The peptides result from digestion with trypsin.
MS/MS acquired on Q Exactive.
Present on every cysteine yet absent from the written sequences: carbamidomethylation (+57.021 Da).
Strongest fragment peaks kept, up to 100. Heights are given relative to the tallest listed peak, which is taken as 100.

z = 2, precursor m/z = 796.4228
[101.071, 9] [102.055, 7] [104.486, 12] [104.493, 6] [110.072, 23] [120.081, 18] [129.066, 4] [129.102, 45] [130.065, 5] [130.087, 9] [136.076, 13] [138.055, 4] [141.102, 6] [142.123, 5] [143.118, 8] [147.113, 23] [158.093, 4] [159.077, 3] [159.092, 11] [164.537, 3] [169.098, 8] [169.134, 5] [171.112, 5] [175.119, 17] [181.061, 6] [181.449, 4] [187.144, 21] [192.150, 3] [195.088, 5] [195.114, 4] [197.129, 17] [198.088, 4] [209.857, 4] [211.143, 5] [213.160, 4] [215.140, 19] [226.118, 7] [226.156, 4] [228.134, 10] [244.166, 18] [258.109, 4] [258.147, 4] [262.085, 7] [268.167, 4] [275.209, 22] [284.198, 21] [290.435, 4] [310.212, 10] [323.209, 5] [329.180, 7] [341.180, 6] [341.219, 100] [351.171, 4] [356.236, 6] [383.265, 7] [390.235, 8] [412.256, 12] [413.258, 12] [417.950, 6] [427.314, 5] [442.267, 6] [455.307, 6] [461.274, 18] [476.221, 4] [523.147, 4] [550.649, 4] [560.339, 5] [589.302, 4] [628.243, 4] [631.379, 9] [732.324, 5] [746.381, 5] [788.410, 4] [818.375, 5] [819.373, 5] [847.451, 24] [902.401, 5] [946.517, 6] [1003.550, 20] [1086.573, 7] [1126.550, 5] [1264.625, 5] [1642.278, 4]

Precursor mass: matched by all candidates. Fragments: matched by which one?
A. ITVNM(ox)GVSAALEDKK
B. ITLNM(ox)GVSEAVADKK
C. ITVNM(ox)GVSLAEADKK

Which one? B, ITLNM(ox)GVSEAVADKK.

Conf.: 0.99
What each peak is:
m/z 102.055: immonium E
m/z 129.102: y1-H2O
m/z 130.087: y1-NH3
m/z 147.113: y1
m/z 187.144: a2
m/z 197.129: b2-H2O
m/z 215.140: b2
m/z 275.209: y2
m/z 310.212: b3-H2O
m/z 329.180: internal TLN
m/z 390.235: y3
m/z 442.267: b4
m/z 461.274: y4
m/z 476.221: internal TLNM(ox)
m/z 560.339: y5
m/z 589.302: b5
m/z 631.379: y6
m/z 847.451: y8
m/z 946.517: y9
m/z 1003.550: y10
m/z 1264.625: y12